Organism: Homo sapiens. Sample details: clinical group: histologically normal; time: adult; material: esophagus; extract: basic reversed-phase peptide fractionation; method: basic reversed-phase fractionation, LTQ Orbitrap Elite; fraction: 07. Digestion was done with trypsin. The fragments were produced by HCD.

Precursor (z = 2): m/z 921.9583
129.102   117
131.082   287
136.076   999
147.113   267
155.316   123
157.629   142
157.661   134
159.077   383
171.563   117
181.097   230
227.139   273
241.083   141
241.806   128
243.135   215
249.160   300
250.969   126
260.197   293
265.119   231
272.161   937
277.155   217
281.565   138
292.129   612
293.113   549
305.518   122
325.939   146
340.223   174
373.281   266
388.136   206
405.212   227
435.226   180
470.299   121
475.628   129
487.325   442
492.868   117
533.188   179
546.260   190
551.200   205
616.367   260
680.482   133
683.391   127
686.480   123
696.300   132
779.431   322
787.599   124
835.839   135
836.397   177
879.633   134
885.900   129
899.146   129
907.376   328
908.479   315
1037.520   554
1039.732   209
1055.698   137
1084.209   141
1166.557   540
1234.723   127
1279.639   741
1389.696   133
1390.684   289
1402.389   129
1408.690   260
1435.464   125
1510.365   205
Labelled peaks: 147.113 [y1], 260.197 [y2], 373.281 [y3], 487.325 [y4], 616.367 [y5], 779.431 [y6], 908.479 [y7], 1037.520 [y8], 1166.557 [y9], 1279.639 [y10], 1408.690 [y11], 159.077 [b2], 272.161 [b3], 435.226 [b4], 129.102 [y1-H2O], 470.299 [y4-NH3], 1390.684 [y11-H2O], 546.260 [b5-H2O], 131.082 [a2], 243.135 [internal-Q(deam)L], 249.160 [internal-IY-CO], 265.119 [internal-YQ(deam)-CO], 277.155 [internal-IY], 293.113 [internal-YQ(deam)], 388.136 [internal-EEE], 551.200 [internal-EEEY], 136.076 [Y immonium]
Putative IDs:
#1 SAIYQ(deam)LEEEYENLLK (moderate, 75%)
#2 SAIYQLEEEYENLLK with an M+1 precursor (very weak, 25%)
The extra dalton could be deamidation or an isotope peak.
Protein match: Desmoplakin (DSP, P15924) | Residues: 246-260 | Organism: Homo sapiens | Measured neutral mass: 1841.902 Da